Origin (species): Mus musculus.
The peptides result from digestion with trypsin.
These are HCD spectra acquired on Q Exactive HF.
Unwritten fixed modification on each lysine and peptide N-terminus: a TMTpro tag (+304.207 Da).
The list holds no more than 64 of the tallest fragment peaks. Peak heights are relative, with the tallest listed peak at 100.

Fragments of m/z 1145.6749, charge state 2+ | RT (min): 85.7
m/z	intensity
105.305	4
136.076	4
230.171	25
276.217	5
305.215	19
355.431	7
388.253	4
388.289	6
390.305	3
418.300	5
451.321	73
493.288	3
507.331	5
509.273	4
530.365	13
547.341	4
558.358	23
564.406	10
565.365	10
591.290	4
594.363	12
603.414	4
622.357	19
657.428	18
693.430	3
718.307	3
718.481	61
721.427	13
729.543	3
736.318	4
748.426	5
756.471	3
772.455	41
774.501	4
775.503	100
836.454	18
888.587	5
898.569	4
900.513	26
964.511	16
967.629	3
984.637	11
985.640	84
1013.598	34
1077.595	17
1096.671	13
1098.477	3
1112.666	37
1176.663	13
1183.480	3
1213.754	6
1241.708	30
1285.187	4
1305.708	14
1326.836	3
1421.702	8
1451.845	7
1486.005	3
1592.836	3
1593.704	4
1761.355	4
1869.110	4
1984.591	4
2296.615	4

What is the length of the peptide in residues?
16 residues.

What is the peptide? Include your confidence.
M(+15.99)GLVDQLVEPLGPGIK (confidence 99%)

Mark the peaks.
y5 at 775.50 | y7 at 985.64 | y1 at 451.32 | y4 at 718.48 | b5-CH4SO at 772.46 | b8-CH4SO at 1112.67 | b7-CH4SO at 1013.60 | b9-CH4SO at 1241.71 | b6-CH4SO at 900.51 | b3-CH4SO at 558.36 | intact tag at 305.22 | b3 at 622.36 | b5 at 836.45 | b4-CH4SO at 657.43 | b7 at 1077.60 | b6 at 964.51 | b9 at 1305.71 | b4 at 721.43 | b8 at 1176.66 | y8-H2O at 1096.67 | a3 at 594.36 | y2 at 564.41 | b11-CH4SO at 1451.85 | y9 at 1213.75 | y6 at 888.59 | y3-H2O at 603.41 | b2 at 509.27 | a4 at 693.43 | y10 at 1326.84

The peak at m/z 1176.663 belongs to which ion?
Peak m/z 1176.663 -> b8: the first 8 residues (MGLVDQLV), charge 1+.

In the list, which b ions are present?
b2, b3, b4, b5, b6, b7, b8 and b9.